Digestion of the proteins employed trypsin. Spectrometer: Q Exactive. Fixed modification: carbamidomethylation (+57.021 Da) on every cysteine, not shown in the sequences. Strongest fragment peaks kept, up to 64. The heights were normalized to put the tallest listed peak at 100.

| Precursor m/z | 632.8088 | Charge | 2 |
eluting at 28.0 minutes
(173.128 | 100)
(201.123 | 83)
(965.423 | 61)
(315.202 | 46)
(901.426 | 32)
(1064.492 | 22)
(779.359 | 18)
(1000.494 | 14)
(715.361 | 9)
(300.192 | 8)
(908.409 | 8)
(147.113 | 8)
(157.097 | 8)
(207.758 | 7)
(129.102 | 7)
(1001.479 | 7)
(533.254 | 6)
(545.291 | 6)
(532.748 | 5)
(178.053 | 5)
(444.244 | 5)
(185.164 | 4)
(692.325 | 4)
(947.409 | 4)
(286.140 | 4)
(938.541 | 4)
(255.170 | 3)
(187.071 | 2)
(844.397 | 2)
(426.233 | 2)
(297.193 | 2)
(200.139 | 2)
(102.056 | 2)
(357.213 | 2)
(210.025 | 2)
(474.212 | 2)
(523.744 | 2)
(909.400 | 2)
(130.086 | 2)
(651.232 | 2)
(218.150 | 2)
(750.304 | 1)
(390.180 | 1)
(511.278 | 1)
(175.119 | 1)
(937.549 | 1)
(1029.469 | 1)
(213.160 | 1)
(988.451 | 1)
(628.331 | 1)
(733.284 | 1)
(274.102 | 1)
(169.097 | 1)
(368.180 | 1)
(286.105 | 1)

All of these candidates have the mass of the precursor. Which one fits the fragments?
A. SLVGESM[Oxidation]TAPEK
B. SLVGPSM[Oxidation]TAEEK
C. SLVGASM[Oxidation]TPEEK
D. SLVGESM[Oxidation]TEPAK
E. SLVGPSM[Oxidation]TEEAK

D.

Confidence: 0.99
Peak labels: 102.06 = immonium E, 129.10 = y1-H2O+, 130.09 = y1-NH3+, 147.11 = y1+, 157.10 = int(VG), 169.10 = int(PA), 173.13 = a2+, 185.16 = int(LV-CO), 187.07 = int(GE), 200.14 = y2-H2O+, 201.12 = b2+, 213.16 = int(LV), 218.15 = y2+, 274.10 = int(GES), 286.14 = int(VGE), 297.19 = y3-H2O+, 300.19 = b3+, 315.20 = y3+, 357.21 = b4+, 390.18 = y7++, 426.23 = y4-H2O+, 444.24 = y4+, 474.21 = y9-H2O++, 523.74 = y10-H2O++, 532.75 = y10++, 533.25 = y10++ 13C, 545.29 = y5+, 628.33 = y6-CH4SO+, 692.33 = y6+, 715.36 = y7-CH4SO+, 779.36 = y7+, 901.43 = y9-CH4SO+, 908.41 = y8+, 947.41 = y9-H2O+, 965.42 = y9+, 1000.49 = y10-CH4SO+, 1064.49 = y10+